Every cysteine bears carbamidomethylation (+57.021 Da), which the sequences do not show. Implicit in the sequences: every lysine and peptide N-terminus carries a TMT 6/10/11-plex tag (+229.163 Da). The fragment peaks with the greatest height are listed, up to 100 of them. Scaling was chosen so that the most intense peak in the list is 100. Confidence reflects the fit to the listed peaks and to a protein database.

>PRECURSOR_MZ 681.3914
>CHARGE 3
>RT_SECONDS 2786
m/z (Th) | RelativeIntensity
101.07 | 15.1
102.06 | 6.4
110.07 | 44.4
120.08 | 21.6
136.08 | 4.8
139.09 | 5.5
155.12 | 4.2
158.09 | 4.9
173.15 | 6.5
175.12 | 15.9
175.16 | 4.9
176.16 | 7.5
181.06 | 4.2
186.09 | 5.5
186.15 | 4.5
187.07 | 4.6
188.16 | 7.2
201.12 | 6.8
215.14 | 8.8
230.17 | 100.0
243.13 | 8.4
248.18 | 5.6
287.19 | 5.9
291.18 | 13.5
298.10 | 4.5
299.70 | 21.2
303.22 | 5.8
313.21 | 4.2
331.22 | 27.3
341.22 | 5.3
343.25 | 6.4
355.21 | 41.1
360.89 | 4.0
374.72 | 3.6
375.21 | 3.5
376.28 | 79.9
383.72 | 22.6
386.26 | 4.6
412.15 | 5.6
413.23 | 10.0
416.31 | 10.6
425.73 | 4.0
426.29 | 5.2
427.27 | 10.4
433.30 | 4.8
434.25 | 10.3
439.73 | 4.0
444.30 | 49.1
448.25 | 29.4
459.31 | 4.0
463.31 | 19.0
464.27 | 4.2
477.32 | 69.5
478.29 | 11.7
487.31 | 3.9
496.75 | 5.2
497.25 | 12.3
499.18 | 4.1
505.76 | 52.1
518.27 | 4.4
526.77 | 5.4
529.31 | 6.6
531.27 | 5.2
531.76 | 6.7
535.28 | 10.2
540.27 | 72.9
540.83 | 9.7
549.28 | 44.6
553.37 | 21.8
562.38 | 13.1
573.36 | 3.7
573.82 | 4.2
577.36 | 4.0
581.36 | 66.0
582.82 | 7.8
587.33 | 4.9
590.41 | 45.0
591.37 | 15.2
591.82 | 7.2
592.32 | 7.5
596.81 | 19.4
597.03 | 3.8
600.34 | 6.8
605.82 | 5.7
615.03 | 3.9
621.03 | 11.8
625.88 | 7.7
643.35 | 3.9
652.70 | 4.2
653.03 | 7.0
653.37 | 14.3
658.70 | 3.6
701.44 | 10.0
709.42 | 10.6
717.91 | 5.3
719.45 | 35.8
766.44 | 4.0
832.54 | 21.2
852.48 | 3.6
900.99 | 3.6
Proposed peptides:
- TLHQGEDSLLELTK [0.99]
Modifications: only the fixed ones; Elemental formula: C84[13C]8H154N20[15N]2O29; Monoisotopic mass: 2041.1461 Da; Bonds covered: 13 of 13; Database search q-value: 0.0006; From protein: HECT domain E3 ubiquitin protein ligase 4 (Hectd4, E9Q2E4); Protein's organism: Mus musculus; Residues the ladder does not order: none
Labelled peaks:
- 101.07: immonium Q
- 102.06: immonium E
- 110.07: immonium H
- 158.09: internal QG-CO
- 186.09: internal QG
- 187.07: internal GE
- 201.12: internal SL
- 215.14: internal LT
- 230.17: tag ion
- 243.13: internal LE
- 287.19: y3-NH3++
- 291.18: b3++
- 303.22: a1
- 331.22: b1
- 355.21: b4++
- 374.72: b5-H2O++
- 375.21: b5-NH3++
- 376.28: y1
- 383.72: b5++
- 416.31: a2
- 426.29: b2-H2O
- 439.73: b6-NH3++
- 444.30: b2
- 448.25: b6++
- 459.31: y2-H2O
- 477.32: y2
- 496.75: b7-H2O++
- 497.25: b7-NH3++
- 505.76: b7++
- 540.27: b8-H2O++
- 549.28: b8++
- 553.37: a3
- 581.36: b3
- 590.41: y3
- 596.81: b9-H2O++
- 605.82: b9++
- 701.44: y4-H2O
- 709.42: b4
- 719.45: y4
- 766.44: b5
- 832.54: y5

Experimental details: The sample analysed here came from Mus musculus. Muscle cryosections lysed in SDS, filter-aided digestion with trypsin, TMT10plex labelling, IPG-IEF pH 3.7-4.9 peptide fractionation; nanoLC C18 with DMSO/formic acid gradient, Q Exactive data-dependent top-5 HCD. Digestion protease: trypsin. Acquisition details: instrument Q Exactive, fragmentation HCD.